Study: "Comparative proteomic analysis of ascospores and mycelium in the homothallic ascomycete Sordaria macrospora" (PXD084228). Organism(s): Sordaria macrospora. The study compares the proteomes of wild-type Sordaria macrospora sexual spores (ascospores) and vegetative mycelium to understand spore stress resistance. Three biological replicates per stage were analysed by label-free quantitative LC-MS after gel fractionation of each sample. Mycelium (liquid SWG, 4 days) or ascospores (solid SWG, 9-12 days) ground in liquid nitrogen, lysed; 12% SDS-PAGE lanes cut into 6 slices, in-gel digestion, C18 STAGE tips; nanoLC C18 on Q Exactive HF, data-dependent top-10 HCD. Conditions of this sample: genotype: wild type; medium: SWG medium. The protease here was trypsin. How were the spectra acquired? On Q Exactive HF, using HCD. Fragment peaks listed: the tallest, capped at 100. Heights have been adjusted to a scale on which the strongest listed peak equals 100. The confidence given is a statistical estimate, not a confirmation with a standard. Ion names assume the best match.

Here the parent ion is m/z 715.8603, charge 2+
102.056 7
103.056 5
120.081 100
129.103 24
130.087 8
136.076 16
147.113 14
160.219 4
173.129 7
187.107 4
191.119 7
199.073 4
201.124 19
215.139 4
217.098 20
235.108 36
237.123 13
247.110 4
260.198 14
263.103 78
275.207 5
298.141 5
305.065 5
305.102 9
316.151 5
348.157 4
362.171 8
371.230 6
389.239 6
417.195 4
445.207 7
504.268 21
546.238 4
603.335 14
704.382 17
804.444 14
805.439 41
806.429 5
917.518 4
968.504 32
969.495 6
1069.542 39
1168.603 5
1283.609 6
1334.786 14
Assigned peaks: 120.081 imm(F), 263.103 b2, 805.439 y7, 1069.542 y9, 235.108 a2, 968.504 y8, 129.103 y1-H2O, 504.268 y4, 201.124 int VT, 704.382 y6, 136.076 imm(Y), 603.335 y5, 147.113 y1, 260.198 y2, 130.087 y1-NH3, 362.171 b3, 102.056 imm(E), 445.207 b4-H2O, 173.129 int VT-CO, 371.230 y3-H2O, 389.239 y3, 316.151 int DVT, 298.141 int DVT-H2O, 1168.603 y10
Leading candidate: FDVTYTTVDEIK
How sure: 0.99
Modified residues: none | Chemical formula: C65H99N13O23 | Error: +5.8 ppm | Intensity explained: 79% | Source protein: NmrA-like domain-containing protein (SMACR_06926, A0A8S8ZX20) | Location: 262-273 | Neutral mass: 1429.706 Da | Residues whose order the peaks leave open: F1-D2